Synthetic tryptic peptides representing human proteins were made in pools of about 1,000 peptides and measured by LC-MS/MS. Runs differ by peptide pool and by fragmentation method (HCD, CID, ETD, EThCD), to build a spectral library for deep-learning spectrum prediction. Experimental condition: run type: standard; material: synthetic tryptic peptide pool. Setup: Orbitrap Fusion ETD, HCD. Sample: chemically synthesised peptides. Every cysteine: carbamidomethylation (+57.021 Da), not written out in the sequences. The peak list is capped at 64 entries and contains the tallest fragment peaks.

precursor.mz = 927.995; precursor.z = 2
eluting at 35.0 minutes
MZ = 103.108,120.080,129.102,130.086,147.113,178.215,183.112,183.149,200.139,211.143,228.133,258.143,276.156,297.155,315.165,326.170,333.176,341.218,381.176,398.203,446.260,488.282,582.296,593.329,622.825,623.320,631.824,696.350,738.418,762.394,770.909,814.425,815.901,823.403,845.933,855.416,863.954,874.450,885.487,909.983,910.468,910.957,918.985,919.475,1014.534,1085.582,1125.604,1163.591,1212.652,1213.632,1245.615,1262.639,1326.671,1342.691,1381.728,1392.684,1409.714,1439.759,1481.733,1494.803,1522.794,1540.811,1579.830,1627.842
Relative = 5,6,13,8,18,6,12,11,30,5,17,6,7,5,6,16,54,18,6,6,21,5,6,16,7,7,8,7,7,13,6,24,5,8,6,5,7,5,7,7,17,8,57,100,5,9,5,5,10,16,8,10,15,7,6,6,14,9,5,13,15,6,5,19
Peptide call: QVSTLNSYRNVFIGEK, high
Share of listed intensity explained: 76% | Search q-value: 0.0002 | Precursor neutral mass: 1853.975 Da
Peak identities: 120.080 (imm(F)), 129.102 (y1-H2O), 130.086 (y1-NH3), 147.113 (y1), 200.139 (a2), 228.133 (b2), 258.143 (y2-H2O), 276.156 (y2), 297.155 (b3-H2O), 315.165 (b3), 333.176 (y3), 398.203 (b4-H2O), 446.260 (y4), 582.296 (b10^2), 593.329 (y5), 622.825 (b11-H2O^2), 623.320 (b11-NH3^2), 631.824 (b11^2), 696.350 (b12-H2O^2), 762.394 (y13-NH3^2), 770.909 (y13^2), 814.425 (y14^2), 845.933 (b15-H2O^2), 863.954 (y15^2), 918.985 (prec-H2O^2), 919.475 (prec-NH3^2), 1125.604 (y9), 1163.591 (b10), 1212.652 (y10), 1245.615 (b11-NH3), 1262.639 (b11), 1326.671 (y11), 1381.728 (a12), 1392.684 (b12-NH3), 1409.714 (b12), 1439.759 (y12), 1494.803 (a13), 1522.794 (b13), 1540.811 (y13), 1579.830 (b14), 1627.842 (y14)